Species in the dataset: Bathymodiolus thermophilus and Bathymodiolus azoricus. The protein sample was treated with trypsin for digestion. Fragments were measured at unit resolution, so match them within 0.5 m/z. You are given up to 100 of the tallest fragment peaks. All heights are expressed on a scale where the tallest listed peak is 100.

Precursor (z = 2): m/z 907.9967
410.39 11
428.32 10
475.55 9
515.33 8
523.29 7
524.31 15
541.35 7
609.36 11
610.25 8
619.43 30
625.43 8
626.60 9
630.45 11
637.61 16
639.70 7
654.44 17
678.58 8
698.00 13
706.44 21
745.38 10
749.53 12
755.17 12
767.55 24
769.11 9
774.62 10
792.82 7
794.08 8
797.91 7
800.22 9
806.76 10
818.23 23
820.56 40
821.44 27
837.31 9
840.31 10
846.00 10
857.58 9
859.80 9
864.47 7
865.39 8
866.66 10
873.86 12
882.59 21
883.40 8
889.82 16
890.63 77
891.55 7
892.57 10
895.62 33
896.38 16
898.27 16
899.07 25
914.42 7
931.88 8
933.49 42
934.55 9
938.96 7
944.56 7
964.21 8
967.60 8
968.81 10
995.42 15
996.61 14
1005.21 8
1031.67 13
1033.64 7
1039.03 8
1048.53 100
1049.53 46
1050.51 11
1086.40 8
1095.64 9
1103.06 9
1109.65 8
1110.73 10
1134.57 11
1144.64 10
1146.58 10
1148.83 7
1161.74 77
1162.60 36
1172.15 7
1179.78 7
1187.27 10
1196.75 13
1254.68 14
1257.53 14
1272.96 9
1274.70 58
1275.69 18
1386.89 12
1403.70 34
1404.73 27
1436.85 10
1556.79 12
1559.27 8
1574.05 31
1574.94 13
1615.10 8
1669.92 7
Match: IQGIEIIDLNSGSNTLK
Probability correct: 99%
Close rivals: n/a
Mods: none; Monoisotopic mass: 1813.9785 Da; Mass error: +0.2 ppm; Matched intensity: 53%; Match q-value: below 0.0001; Stretches of unproven order: I1-Q2, G3-I4, G12-S13, N14-K17
Ions assigned:
475.55,y4
619.43,y6
706.44,y7
820.56,y8
933.49,y9
1048.53,y10
1161.74,y11
1274.70,y12
1403.70,y13
1574.05,y15
541.35,b5
654.44,b6
767.55,b7
882.59,b8
1109.65,b10
1196.75,b11
1031.67,y10-NH3
1144.64,y11-NH3
523.29,b5-H2O
524.31,b5-NH3
749.53,b7-H2O
864.47,b8-H2O
865.39,b8-NH3
1179.78,b11-NH3
1436.85,b14-H2O
626.60,a6
967.60,a9
899.07,precursor-H2O++
821.44,y8 M+1
883.40,b8 M+1
934.55,y9 M+1
1049.53,y10 M+1
1162.60,y11 M+1
1275.69,y12 M+1
1404.73,y13 M+1
1574.94,y15 M+1